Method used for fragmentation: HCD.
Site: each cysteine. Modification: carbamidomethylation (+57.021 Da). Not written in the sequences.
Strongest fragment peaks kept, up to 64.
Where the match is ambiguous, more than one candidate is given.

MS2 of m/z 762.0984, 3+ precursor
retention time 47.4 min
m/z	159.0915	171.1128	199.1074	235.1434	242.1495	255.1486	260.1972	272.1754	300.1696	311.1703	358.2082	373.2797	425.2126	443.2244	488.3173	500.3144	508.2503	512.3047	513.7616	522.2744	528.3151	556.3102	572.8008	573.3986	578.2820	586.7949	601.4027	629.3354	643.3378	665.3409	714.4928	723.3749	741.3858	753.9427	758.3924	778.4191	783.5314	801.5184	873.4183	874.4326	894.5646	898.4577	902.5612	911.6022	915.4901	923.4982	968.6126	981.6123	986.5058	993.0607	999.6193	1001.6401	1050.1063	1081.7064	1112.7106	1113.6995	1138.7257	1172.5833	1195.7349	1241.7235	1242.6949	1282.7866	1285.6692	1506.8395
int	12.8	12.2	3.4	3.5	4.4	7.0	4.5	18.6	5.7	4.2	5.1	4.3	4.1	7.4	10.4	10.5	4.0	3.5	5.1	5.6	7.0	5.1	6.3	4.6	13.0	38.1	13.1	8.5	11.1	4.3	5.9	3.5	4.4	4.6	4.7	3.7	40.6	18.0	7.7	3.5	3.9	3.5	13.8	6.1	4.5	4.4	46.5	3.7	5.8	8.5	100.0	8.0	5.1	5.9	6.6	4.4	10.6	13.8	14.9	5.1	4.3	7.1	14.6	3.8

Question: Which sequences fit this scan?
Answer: {"WLDLHLHQEIPTSLLILSR": "secure"}

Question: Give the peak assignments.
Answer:
ion	m/z
imm W	159.0915
int. PT-CO	171.1128
int. PT	199.1074
a2	272.1754
b2	300.1696
y3-NH3	358.2082
y4	488.3173
y9(2+)	500.3144
int. LHQE	508.2503
int. PTSLL	512.3047
b8-NH3(2+)	513.7616
b8(2+)	522.2744
b9-NH3(2+)	578.2820
b9(2+)	586.7949
y5	601.4027
b10(2+)	643.3378
b5	665.3409
y6	714.4928
y13(2+)	753.9427
b6	778.4191
y7	801.5184
y8	902.5612
b7	915.4901
y9-H2O	981.6123
y17(2+)	993.0607
y9	999.6193
y10	1112.7106
b9	1172.5833
b10	1285.6692
y13	1506.8395

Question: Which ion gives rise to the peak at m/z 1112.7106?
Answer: The peak at m/z 1112.7106 belongs to y10, i.e. the last 10 residues (IPTSLLILSR), charge 1+.